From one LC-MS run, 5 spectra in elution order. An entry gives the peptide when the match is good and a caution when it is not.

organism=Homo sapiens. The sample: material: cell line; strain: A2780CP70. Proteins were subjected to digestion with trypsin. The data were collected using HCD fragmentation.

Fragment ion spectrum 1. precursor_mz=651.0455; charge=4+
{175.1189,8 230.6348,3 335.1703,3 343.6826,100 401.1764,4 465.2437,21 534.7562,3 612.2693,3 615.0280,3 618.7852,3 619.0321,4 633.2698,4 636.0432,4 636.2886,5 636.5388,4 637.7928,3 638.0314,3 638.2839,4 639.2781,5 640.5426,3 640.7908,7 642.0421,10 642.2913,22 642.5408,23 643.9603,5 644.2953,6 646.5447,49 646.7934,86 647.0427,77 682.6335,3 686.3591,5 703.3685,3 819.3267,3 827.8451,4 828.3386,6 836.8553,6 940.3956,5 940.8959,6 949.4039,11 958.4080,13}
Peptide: ERDRDNQDREENDKDPERER
Posterior probability: 90%
Theoretical neutral mass: 2600.1560 Da
Organism: Homo sapiens
Assigned peaks: y5(2+) = 343.6826; precursor-NH3(4+) = 646.7934; precursor-NH3(4+)+i = 647.0427; precursor-H2O(4+) = 646.5447; y7(2+) = 465.2437; b15(2+) = 958.4080; b15-H2O(2+) = 949.4039; y1 = 175.1189; y10(2+) = 644.2953; b13-NH3(2+) = 828.3386; b13(2+) = 836.8553; y5 = 686.3591; y15(3+) = 643.9603; b15(3+) = 639.2781; b3 = 401.1764; b13-H2O(2+) = 827.8451; y19(4+)+i = 619.0321; y3(2+) = 230.6348; y19(4+) = 618.7852; y5-NH3(2+) = 335.1703

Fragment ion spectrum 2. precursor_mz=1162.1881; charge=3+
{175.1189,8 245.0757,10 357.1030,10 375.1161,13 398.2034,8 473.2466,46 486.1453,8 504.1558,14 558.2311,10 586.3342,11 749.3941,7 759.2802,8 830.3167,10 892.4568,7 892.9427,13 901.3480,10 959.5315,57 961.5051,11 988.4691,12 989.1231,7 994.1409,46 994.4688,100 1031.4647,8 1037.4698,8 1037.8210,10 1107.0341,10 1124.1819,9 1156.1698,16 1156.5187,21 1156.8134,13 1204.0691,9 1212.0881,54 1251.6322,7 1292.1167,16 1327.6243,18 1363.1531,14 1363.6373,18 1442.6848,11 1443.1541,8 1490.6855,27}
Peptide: DGSDEPGTAAC(cam)PNGSFHC(cam)TNTGYKPLYIPSNR picked at isotope +1
Posterior probability: 90%
Theoretical neutral mass: 3482.5256 Da
Organism: Homo sapiens
Assigned peaks: y8 = 959.5315; y21(2+) = 1212.0881; y4 = 473.2466; y27(2+) = 1490.6855; y23(2+) = 1327.6243; precursor-NH3(3+) = 1156.1698; y22(2+) = 1292.1167; b5 = 504.1558; y24(2+) = 1363.1531; b4 = 375.1161; y5 = 586.3342; int(PGTAAC(cam)) = 558.2311; b4-H2O = 357.1030; int(DE) = 245.0757; b9 = 830.3167; b10 = 901.3480; b5-H2O = 486.1453; b8 = 759.2802; y1 = 175.1189; int(PGTAA) = 398.2034; y6 = 749.3941; y15(2+) = 892.4568

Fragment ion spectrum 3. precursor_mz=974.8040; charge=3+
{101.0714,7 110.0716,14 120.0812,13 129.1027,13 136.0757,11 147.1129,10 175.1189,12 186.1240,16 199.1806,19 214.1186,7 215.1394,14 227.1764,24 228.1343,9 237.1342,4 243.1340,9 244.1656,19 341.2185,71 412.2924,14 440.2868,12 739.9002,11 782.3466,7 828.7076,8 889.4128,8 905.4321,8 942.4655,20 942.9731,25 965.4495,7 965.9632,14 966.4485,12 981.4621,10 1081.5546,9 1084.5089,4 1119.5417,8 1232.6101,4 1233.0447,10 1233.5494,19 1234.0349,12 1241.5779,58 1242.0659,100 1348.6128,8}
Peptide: ILNVPMSSQLAANHWNQQQAEQEER picked at isotope +1
Posterior probability: 20%
Competing matches: ILNVPMSSQLAAN(deam)HWNQQQAEQEER (confidence 10%); ILNVPMSSQLAANHWN(deam)QQQAEQEER (confidence 5%); ILNVPMSSQLAANHWNQQ(deam)QAEQEER (confidence 5%)
Assigned peaks under the best match: b3 = 341.2185; y21(2+) = 1241.5779; b2 = 227.1764; a2 = 199.1806; y21-NH3(2+)+i = 1233.5494; a4 = 412.2924; immonium H = 110.0716; b4 = 440.2868; y1 = 175.1189; y21-NH3(2+) = 1233.0447; y7 = 889.4128; immonium Q = 101.0714

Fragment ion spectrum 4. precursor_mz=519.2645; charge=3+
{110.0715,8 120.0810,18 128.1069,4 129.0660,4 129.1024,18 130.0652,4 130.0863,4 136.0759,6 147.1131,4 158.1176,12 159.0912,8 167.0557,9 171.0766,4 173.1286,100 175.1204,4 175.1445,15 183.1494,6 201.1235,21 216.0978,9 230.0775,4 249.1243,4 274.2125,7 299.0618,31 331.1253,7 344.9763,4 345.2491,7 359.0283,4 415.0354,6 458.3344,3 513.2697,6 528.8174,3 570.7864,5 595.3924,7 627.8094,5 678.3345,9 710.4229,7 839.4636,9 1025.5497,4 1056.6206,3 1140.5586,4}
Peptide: SLTN(deam)DWKDHLAVR
Posterior probability: 85%
Theoretical neutral mass: 1554.7791 Da
Organism: Homo sapiens
Assigned peaks: a2 = 173.1286; b2 = 201.1235; y11(2+) = 678.3345; immonium H = 110.0715; immonium W = 159.0912; precursor-H2O(3+) = 513.2697; y10(2+) = 627.8094; y1 = 175.1204

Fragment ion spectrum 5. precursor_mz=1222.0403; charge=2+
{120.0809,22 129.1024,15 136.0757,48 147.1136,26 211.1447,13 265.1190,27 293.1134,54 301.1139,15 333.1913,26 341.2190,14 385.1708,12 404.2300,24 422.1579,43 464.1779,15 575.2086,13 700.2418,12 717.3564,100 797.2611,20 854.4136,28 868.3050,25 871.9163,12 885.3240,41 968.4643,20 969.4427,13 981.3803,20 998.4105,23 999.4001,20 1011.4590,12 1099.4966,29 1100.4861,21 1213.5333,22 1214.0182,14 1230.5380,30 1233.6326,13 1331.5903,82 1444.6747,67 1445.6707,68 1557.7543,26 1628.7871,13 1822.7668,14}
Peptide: YEEYDNAIITMMNHPTDAWK picked at isotope +1
Posterior probability: 90%
Theoretical neutral mass: 2441.0668 Da
Organism: Homo sapiens
Assigned peaks: y6 = 717.3564; y11 = 1331.5903; y12+i = 1445.6707; y12 = 1444.6747; b2 = 293.1134; immonium Y = 136.0757; b3 = 422.1579; b7 = 885.3240; y10 = 1230.5380; y9 = 1099.4966; y7 = 854.4136; a2 = 265.1190; y2 = 333.1913; y1 = 147.1136; y13 = 1557.7543; b7-NH3 = 868.3050; y3 = 404.2300; b8 = 998.4105; b8-NH3 = 981.3803; b6-NH3 = 797.2611; y8 = 968.4643; y1-H2O = 129.1024; int(YDNA) = 464.1779; int(DNA) = 301.1139; b15 = 1822.7668; y14 = 1628.7871; b5 = 700.2418; y15(2+) = 871.9163; int(PTDA) = 385.1708